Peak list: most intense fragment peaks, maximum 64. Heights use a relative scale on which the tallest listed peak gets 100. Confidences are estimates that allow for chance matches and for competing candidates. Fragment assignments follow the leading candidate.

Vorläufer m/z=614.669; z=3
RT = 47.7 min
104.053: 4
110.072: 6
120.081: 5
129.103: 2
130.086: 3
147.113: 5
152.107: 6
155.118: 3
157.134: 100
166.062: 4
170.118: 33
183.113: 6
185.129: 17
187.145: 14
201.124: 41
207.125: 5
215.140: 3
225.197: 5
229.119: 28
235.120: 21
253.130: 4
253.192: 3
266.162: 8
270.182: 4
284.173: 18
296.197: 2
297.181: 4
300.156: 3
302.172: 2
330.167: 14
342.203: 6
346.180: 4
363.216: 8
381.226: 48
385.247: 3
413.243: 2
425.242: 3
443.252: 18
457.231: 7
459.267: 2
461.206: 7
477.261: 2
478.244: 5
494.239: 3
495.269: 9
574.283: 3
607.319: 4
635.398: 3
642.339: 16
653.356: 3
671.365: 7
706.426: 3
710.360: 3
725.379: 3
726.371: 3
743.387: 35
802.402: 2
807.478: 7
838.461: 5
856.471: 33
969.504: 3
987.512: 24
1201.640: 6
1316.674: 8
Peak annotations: 147.113 is y1+; 284.173 is y2+; 381.226 is y3+; 495.269 is y4+; 642.339 is y5+; 743.387 is y6+; 856.471 is y7+; 987.512 is y8+; 1201.640 is y9+; 1316.674 is y10+; 185.129 is b2+; 300.156 is b3+; 413.243 is b4+; 129.103 is y1-H2O+; 130.086 is y1-NH3+; 266.162 is y2-H2O+; 363.216 is y3-H2O+; 477.261 is y4-H2O+; 478.244 is y4-NH3+; 725.379 is y6-H2O+; 838.461 is b7-NH3+; 969.504 is b8-NH3+; 157.134 is a2+; 385.247 is a4+; 187.145 is int LT-CO; 201.124 is int LD-CO; 207.125 is int PH-CO; 215.140 is int LT; 229.119 is int LD; 235.120 is int PH; 302.172 is int DK[hydroxyisobutyryl]-CO; 330.167 is int DK[hydroxyisobutyryl]; 342.203 is int LDL; 346.180 is int K[hydroxyisobutyryl]M; 443.252 is int LDK[hydroxyisobutyryl]; 457.231 is int DLLD; 459.267 is int K[hydroxyisobutyryl]ML; 461.206 is int DK[hydroxyisobutyryl]M; 104.053 is imm(M); 110.072 is imm(H); 120.081 is imm(F)
Candidates:
1) ALDLLDK[hydroxyisobutyryl]MLTFNPHK 0.90
PTMs: hydroxyisobutyrylation on K7
Elemental formula: C84H136N20O24S
Calculated monoisotopic mass: 1840.9757 Da
Intensity explained: 82%
Bonds covered: 13 of 14
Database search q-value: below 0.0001
Order not shown by the fragments: A1-L2

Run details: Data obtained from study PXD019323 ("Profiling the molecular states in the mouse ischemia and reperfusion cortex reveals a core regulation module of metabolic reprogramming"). The sample was taken from Mus musculus. Proteolytic enzyme: trypsin. Fragmentation by HCD; spectra measured on Q Exactive Plus.